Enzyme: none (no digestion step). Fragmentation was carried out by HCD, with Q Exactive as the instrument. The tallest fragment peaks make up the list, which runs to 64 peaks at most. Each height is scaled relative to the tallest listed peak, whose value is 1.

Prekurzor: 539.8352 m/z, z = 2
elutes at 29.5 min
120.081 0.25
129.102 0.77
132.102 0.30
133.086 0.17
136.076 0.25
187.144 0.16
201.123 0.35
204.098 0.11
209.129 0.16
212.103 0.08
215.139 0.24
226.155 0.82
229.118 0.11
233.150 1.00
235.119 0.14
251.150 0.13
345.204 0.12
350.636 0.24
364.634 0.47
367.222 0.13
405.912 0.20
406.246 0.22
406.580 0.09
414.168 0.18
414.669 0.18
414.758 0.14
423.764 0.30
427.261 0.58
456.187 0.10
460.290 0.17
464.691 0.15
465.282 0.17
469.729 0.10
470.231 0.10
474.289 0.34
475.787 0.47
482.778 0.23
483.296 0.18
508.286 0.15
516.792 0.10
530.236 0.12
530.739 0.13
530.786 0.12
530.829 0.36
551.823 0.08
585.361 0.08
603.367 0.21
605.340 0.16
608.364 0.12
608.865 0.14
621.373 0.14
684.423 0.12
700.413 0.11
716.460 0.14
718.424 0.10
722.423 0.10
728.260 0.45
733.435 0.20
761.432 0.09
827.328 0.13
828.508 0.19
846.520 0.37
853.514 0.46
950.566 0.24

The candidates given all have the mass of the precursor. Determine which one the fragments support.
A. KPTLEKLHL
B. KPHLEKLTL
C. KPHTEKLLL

B

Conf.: almost certain, 99%
Matched peaks: y1 = 132.10, y2 = 233.15, y5 = 603.37, y6 = 716.46, y7 = 853.51, y7++ = 427.26, y8 = 950.57, y8++ = 475.79, b2 = 226.16, b5 = 605.34, b6 = 733.44, b6++ = 367.22, b7 = 846.52, b7++ = 423.76, b8++ = 474.29, y2-H2O = 215.14, y5-H2O = 585.36, b2-NH3 = 209.13, b3-H2O = 345.20, b7-H2O = 828.51, b7-H2O++ = 414.76, b8-H2O++ = 465.28, precursor-H2O++ = 530.83, internal-PH = 235.12, internal-HL = 251.15, internal-HLEK = 508.29, internal-PHLEKL = 718.42